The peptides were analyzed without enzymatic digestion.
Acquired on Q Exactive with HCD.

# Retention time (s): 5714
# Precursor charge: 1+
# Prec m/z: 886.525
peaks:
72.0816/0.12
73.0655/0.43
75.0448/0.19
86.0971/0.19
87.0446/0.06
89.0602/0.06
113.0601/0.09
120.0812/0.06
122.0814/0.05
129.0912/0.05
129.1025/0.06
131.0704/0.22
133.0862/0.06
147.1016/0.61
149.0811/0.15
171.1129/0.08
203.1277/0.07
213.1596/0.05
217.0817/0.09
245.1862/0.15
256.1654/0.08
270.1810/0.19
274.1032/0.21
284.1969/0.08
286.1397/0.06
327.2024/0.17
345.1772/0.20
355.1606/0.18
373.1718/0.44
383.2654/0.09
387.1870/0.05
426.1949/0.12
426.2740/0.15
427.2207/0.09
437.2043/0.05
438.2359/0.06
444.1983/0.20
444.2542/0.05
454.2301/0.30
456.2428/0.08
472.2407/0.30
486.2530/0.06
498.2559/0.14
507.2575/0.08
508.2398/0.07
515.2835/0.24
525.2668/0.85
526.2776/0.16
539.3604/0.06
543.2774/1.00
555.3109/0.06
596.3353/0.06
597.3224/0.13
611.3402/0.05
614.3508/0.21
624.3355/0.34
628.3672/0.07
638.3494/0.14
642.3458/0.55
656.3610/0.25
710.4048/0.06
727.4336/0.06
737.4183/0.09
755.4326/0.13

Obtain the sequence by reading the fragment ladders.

Precursor record: m/z 886.525 | charge 1+ | neutral mass 885.518 Da.

From the N-terminus, the b series, with one proton (1.007) as its origin:
b2 217.0817: +216.0744 = perhaps C + L/I, or D + T, or E + S (order unknown)
b3 274.1032: +57.0215 = G
b4 373.1718: +99.0686 = V
b5 472.2407: +99.0689 = V
b6 543.2774: +71.0367 = A
b7 642.3458: +99.0684 = V
b8 755.4326: +113.0868 = L/I
The last b ion falls 113.08 short of MH+ minus water, which corresponds to L/I

What the steps support is [gap 216.0744]GVVAVLL; they leave the rest open. I and L are not distinguished.

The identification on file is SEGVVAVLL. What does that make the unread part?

SE accounts for the 216.0744 gap (calc. 216.075).
The peptide's calculated mass is 885.517 Da.

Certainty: 99%
Assigned peaks: 72.08: immonium V; 86.10: immonium L/I; 171.11: internal VA; 213.16: internal VL; 217.08: b2; 245.19: y2; 256.17: internal GVV; 270.18: internal VVA; 274.10: b3; 284.20: internal AVL; 286.14: internal EGV; 327.20: internal GVVA; 345.18: a4; 355.16: b4-H2O; 373.17: b4; 383.27: internal VAVL; 454.23: b5-H2O; 472.24: b5; 515.28: a6; 525.27: b6-H2O; 543.28: b6; 614.35: a7; 624.34: b7-H2O; 642.35: b7; 727.43: a8; 737.42: b8-H2O; 755.43: b8